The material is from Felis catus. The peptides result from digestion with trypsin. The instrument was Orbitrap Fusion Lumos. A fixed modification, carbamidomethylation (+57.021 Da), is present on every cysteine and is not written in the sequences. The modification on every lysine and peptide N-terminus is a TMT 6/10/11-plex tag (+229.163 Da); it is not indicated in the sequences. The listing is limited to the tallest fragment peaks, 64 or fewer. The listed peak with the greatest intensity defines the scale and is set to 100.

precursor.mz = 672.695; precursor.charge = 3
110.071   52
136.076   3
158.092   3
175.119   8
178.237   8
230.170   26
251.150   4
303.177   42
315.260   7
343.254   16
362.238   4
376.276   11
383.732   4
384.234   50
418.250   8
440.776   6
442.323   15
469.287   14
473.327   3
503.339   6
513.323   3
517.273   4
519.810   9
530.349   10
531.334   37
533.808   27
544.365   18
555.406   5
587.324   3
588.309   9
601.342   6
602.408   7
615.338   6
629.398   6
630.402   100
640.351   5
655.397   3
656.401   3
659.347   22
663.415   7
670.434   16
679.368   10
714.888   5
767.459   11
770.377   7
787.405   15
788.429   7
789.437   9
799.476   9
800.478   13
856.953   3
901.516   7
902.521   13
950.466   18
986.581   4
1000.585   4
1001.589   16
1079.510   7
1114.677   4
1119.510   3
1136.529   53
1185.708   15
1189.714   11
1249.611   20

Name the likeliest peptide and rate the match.
STLVHLGEYQAAVDGAR
Assignment confidence: secure, 99%
Alternative assignments: nothing close

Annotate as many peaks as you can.
ion	m/z
y1	175.119
y3	303.177
y5	517.273
y6	588.309
y7	659.347
y8	787.405
y9	950.466
y10	1079.510
y11	1136.529
y12	1249.611
b2	418.250
b3	531.334
b4	630.402
b5	767.459
b5++	384.234
b6++	440.776
b7++	469.287
b8++	533.808
b9++	615.338
b10++	679.368
b11++	714.888
y1-NH3	158.092
y8-NH3	770.377
y11-NH3	1119.510
b3-H2O	513.323
a3	503.339
a4	602.408
HL internal	251.150
imm. H	110.071
imm. Y	136.076
cleaved tag	230.170

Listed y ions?
y1, y3, y5, y6, y7, y8, y9, y10, y11 and y12.

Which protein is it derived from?
Clathrin heavy chain (CLTC, A0ABI7Z5T9), residues 1229 to 1245.

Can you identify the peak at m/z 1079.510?
m/z 1079.510 = y10; the last 10 residues (EYQAAVDGAR), charge 1+.

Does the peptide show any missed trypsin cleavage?
No.